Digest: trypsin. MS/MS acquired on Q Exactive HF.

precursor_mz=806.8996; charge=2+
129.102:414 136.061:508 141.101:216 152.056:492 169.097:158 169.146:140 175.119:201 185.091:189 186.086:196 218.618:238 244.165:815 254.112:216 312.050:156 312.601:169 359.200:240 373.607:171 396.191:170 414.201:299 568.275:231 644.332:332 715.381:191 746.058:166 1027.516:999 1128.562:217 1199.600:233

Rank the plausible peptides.
APSSAATPSQAPSTPSR [high]

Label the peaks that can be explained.
141.10 -> a2; 169.10 -> b2; 175.12 -> y1; 185.09 -> internal PS; 359.20 -> y3; 396.19 -> b5-H2O; 414.20 -> b5; 568.28 -> b7-H2O; 644.33 -> y6; 715.38 -> y7; 1027.52 -> y10; 1128.56 -> y11; 1199.60 -> y12

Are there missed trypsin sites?
The peptide contains none.

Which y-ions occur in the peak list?
y1, y3, y6, y7, y10, y11 and y12.